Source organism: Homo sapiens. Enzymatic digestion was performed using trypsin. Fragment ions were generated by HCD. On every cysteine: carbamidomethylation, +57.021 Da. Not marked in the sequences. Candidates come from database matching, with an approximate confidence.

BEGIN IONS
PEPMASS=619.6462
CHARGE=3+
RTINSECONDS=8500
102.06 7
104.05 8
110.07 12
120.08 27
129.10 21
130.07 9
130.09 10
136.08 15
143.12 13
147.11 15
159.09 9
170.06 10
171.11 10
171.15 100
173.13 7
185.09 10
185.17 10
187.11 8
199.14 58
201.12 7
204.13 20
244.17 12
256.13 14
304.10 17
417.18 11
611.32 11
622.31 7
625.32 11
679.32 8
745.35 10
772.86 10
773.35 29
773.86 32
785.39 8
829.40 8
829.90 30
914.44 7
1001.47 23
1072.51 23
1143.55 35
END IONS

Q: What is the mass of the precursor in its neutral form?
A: First m/z − 1.00728, then × 3: 1855.917 Da.

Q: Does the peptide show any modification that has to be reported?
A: Yes, it bears deamidation on N15.

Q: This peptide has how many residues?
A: Residues: 17.

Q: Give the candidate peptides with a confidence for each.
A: VVIGMDVAASEFYRN(deam)GK
Match probability: 0.99

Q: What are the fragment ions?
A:
mz,ion
102.06,immonium E
104.05,immonium M
120.08,immonium F
129.10,y1-H2O
130.09,y1-NH3
136.08,immonium Y
143.12,int IG-CO
147.11,y1
171.11,int IG
171.15,a2
187.11,y2-NH3
199.14,b2
204.13,y2
304.10,int GMD
417.18,int IGMD
679.32,y12^2+
773.35,y14^2+
773.86,y14^2+ iso1
785.39,y6
829.90,y15^2+
914.44,y7
1001.47,y8
1072.51,y9
1143.55,y10

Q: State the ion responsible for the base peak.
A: The ion a2 gives the peak at m/z 171.15; it corresponds to the first 2 residues (VV), charge 1+, minus CO.

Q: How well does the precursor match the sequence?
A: Referenced to the computed m/z of 619.6452, the error is +1.6 ppm.